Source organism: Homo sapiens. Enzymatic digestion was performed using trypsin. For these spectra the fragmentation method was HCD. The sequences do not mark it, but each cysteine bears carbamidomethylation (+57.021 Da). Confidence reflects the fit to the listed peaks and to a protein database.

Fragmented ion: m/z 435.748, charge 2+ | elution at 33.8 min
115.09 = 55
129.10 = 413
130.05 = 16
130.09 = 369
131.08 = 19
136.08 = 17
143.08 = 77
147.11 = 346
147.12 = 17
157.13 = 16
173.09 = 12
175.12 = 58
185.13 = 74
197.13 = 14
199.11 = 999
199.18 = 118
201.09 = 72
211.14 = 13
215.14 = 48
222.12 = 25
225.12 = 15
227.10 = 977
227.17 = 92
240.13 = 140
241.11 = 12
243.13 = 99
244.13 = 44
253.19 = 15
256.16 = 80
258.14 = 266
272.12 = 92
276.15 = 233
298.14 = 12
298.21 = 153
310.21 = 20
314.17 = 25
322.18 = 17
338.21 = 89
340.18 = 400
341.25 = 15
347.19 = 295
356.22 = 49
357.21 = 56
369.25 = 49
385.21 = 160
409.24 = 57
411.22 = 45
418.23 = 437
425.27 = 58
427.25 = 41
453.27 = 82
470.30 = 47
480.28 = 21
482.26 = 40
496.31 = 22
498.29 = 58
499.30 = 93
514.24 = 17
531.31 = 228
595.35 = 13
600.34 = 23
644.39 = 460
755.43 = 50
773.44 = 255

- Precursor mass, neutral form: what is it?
  869.481 Da, obtained as 2 × (m/z − 1.00728).

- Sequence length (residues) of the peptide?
  8 residues.

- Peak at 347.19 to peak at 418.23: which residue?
  They sit 71.04 apart, and that matches alanine (A) (residue mass 71.04).

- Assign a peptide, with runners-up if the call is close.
  1. PELIAAEK, probability 99%

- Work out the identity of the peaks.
  - y1, 147.11
- y2, 276.15
- y3, 347.19
- y4, 418.23
- y5, 531.31
- y6, 644.39
- y7, 773.44
- b2, 227.10
- b3, 340.18
- b4, 453.27
- b6, 595.35
- y1-H2O, 129.10
- y1-NH3, 130.09
- y2-H2O, 258.14
- y7-H2O, 755.43
- b3-H2O, 322.18
- a2, 199.11
- a4, 425.27
- int(AA-CO), 115.09
- int(AA), 143.08
- int(IA-CO), 157.13
- int(AE-CO), 173.09
- int(IA), 185.13
- int(LI-CO), 199.18
- int(AE), 201.09
- int(EL-CO), 215.14
- int(EL-H2O), 225.12
- int(LI), 227.17
- int(EL), 243.13
- int(IAA), 256.16
- int(AAE), 272.12
- int(LIA), 298.21
- int(ELI-H2O), 338.21
- int(ELI), 356.22
- int(LIAA), 369.25
- int(IAAE), 385.21
- int(ELIA), 427.25